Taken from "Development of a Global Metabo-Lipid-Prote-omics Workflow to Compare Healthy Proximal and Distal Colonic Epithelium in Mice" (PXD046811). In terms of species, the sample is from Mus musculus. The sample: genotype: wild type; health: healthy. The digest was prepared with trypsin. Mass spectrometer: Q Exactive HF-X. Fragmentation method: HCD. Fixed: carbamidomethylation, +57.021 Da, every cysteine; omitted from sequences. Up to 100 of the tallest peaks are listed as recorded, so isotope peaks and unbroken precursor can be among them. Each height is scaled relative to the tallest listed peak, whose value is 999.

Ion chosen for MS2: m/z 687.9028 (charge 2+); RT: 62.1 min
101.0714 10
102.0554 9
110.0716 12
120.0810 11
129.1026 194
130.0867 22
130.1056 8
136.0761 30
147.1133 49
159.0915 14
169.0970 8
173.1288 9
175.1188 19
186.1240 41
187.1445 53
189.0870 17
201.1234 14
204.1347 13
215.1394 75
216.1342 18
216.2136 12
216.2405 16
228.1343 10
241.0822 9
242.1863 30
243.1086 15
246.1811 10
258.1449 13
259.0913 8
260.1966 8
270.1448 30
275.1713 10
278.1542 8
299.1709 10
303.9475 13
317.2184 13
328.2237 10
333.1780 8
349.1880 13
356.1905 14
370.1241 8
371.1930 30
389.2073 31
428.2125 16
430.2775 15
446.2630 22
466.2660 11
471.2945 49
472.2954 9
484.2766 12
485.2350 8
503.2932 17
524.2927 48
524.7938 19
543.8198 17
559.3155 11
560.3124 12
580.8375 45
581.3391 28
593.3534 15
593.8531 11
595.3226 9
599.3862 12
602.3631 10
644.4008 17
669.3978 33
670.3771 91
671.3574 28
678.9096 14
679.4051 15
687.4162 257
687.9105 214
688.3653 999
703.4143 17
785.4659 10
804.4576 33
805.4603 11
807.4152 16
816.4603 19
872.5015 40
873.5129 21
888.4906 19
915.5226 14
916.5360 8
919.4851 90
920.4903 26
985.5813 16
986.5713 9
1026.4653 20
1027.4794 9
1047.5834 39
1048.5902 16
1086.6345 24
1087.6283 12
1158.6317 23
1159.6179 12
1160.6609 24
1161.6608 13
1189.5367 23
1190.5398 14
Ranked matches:
* TLLKDTTVTGLGR (very strong)
Modifications: none
Formula: C59H107N17O20
Matched intensity: 18%
Cleavages seen: 8 of 12
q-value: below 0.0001
From protein: Trifunctional enzyme subunit alpha, mitochondrial (Hadha, Q8BMS1)
Observed mass: 1373.791 Da
Order not fixed by the main ion series: T1-L2, T9-G12
What each peak is:
175.1188,y1
187.1445,a2
215.1394,b2
228.1343,int(GLG)
258.1449,int(VTG)
328.2237,b3
503.2932,y5
524.2927,y10++
524.7938,y10++ iso1
580.8375,y11++
581.3391,y11++ iso1
602.3631,y6
703.4143,y7
804.4576,y8
805.4603,y8 iso1
872.5015,b8
919.4851,y9
920.4903,y9 iso1
1047.5834,y10
1048.5902,y10 iso1
1160.6609,y11
1161.6608,y11 iso1
Probable co-eluting peptide: STVTLSWKPVQK (2+, m/z 687.39): y1 147.1133, b2 189.0870, y2 275.1713, y4 471.2945, y5 599.3862, y6 785.4659, y8 985.5813, y9 1086.6345